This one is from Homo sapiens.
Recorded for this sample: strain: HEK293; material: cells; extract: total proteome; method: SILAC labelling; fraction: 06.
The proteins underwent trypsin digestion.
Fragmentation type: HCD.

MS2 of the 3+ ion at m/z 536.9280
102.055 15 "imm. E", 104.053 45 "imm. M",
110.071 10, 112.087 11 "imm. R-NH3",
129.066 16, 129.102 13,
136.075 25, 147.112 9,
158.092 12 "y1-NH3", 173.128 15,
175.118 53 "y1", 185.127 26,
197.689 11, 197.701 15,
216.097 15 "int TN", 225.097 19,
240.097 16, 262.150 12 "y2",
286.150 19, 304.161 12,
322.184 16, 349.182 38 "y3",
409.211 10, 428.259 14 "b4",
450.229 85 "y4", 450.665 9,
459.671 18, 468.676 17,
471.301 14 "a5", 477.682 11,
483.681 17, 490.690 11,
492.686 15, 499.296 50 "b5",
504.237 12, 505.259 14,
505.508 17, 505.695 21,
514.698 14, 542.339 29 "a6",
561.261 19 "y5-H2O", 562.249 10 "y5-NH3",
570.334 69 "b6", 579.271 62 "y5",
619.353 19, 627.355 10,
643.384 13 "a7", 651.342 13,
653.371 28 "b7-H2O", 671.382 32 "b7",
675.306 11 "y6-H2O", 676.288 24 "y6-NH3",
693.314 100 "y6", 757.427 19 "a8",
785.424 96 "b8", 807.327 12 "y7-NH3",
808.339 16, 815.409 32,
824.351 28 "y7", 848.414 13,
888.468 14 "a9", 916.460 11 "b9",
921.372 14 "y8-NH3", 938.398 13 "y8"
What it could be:
1) ARTVAATNMNETSSR, probability 0.99
Modified residues: none
Molecular formula: C62H109N23O25S
Monoisotopic mass: 1607.7686 Da
Precursor mass error: -4.0 ppm
Matched intensity: 66%
Bond coverage: 11 of 14
Neutral mass: 1607.762 Da
Residues whose order the peaks leave open: A1-V4